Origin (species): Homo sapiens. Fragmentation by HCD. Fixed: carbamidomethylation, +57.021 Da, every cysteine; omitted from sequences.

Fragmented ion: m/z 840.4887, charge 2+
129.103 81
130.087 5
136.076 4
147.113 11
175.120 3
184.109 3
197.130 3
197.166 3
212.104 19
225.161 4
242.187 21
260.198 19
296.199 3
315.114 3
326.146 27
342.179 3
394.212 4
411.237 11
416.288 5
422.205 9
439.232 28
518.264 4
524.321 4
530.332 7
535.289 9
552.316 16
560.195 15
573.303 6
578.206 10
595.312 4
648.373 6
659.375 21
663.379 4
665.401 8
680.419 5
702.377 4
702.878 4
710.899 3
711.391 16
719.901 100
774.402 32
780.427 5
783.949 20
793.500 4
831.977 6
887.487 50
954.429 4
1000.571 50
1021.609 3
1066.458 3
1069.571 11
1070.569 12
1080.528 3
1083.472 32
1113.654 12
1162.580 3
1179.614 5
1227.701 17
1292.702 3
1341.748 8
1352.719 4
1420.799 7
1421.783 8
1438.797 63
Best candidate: LKPNNLLLDENGVLK [secure]
Theoretical neutral mass: 1678.9618 Da | Precursor error: +0.6 ppm | Share of listed intensity explained: 77% | Bonds covered: 13 of 14 | Protein match: Cyclin-dependent kinase 7 (CDK7, P50613) | Protein's organism: Homo sapiens | Order not shown by the fragments: G12-V13
Annotation: 129.10 is y1-H2O, 130.09 is y1-NH3, 147.11 is y1, 184.11 is internal PN-CO, 212.10 is internal PN, 225.16 is b2-NH3, 242.19 is b2, 260.20 is y2, 326.15 is internal PNN, 342.18 is internal NNL, 416.29 is y4, 439.23 is internal PNNL, 530.33 is y5, 552.32 is internal PNNLL, 659.38 is y6, 663.38 is b6-NH3, 665.40 is internal PNNLLL, 702.38 is b13-NH3++, 702.88 is b13-NH3++ iso1, 710.90 is b13++, 711.39 is y13-NH3++, 719.90 is y13++, 774.40 is y7, 783.95 is y14++, 793.50 is b7, 831.98 is parent-NH3++, 887.49 is y8, 1000.57 is y9, 1021.61 is b9, 1113.65 is y10, 1227.70 is y11, 1341.75 is y12, 1438.80 is y13